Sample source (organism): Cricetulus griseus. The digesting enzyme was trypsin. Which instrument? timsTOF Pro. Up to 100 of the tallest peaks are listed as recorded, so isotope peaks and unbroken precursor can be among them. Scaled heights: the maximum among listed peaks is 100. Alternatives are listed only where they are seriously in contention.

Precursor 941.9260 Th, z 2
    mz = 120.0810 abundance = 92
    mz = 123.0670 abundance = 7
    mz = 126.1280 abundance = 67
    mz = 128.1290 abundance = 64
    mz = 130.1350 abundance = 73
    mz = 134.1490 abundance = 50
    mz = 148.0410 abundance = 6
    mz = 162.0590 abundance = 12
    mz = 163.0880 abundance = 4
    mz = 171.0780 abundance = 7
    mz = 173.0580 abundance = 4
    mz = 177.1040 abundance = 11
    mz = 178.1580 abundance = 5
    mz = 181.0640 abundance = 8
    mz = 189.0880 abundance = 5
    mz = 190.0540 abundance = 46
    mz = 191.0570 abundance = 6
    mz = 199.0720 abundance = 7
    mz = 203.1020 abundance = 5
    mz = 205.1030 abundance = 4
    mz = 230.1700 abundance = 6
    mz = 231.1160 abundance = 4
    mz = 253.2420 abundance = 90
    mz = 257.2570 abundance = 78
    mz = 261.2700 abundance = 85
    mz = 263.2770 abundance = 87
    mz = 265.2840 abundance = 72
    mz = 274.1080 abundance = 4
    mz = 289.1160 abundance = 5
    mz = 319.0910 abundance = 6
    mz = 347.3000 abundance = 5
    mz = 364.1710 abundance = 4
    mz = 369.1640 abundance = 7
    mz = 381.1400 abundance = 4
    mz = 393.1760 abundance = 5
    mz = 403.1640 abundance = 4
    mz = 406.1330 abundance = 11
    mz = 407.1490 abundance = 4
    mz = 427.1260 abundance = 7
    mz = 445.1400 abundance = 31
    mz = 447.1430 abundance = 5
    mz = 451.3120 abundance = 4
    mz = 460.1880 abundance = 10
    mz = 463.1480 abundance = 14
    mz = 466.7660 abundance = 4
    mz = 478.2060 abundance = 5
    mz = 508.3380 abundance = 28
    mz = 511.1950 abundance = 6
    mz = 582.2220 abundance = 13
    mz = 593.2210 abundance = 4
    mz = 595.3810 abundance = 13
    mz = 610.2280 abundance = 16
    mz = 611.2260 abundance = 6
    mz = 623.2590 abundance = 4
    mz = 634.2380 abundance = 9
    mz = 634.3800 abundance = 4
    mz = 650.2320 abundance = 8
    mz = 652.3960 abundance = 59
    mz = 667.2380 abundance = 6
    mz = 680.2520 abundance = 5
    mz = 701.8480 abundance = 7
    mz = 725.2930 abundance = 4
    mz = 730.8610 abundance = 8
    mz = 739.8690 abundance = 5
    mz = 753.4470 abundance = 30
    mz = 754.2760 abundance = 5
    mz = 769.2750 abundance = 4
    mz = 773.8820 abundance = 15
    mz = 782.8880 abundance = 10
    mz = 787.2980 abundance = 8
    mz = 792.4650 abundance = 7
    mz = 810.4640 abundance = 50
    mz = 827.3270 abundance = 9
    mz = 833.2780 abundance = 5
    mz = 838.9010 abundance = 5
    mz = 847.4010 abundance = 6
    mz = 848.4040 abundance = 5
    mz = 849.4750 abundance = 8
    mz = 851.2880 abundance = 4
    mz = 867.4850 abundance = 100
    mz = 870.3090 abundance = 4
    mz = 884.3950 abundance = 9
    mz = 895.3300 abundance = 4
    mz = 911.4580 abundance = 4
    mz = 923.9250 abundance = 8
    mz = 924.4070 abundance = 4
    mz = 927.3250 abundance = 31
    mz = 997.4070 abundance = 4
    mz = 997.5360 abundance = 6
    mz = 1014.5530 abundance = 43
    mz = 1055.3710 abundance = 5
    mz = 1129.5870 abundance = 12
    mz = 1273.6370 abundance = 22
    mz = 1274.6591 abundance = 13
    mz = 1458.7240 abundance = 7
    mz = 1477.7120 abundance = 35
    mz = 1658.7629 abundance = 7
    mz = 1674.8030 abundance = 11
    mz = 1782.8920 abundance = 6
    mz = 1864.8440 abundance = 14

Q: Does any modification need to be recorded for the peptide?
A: Yes, report acetylation on the N-terminus, oxidation on M1 and a TMTpro tag on K16.

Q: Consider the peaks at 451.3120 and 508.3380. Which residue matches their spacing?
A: They sit 57.0260 apart, and that matches glycine (G) (residue mass 57.0215).

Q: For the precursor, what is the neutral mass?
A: (m/z − 1.00728) × 2 = 1881.837 Da.

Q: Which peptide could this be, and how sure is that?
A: {"(+42.01)-M(+15.99)ESGFGSDFGGTGSGK(+304.21)": 0.99}

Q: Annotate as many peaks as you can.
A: imm. F at 120.0810; reporter at 126.1280; reporter at 128.1290; reporter at 130.1350; reporter at 134.1490; a_1 at 162.0590; b_1 at 190.0540; b_1 M+1 at 191.0570; b_2 at 319.0910; b_3 at 406.1330; b_4-H2O at 445.1400; y_1 at 451.3120; b_4 at 463.1480; y_2 at 508.3380; a_5 at 582.2220; y_3 at 595.3810; b_5 at 610.2280; b_5 M+1 at 611.2260; y_4-H2O at 634.3800; y_4 at 652.3960; b_6 at 667.2380; y_12-H2O 2+ at 701.8480; y_13-NH3 2+ at 730.8610; y_5 at 753.4470; b_7 at 754.2760; y_14-H2O 2+ at 773.8820; y_14 2+ at 782.8880; y_6-H2O at 792.4650; y_6 at 810.4640; y_15-NH3 2+ at 838.9010; y_15 2+ at 847.4010; y_7-H2O at 849.4750; b_8-H2O at 851.2880; y_7 at 867.4850; y_8-NH3 at 997.5360; y_8 at 1014.5530; b_10-H2O at 1055.3710; y_9 at 1129.5870; y_11 at 1273.6370; y_13 at 1477.7120

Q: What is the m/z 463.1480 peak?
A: The ion b_4 accounts for m/z 463.1480: the first 4 residues (MESG), charge 1+.

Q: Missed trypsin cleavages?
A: No missed sites.

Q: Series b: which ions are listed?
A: b1, b2, b3, b4, b5, b6 and b7.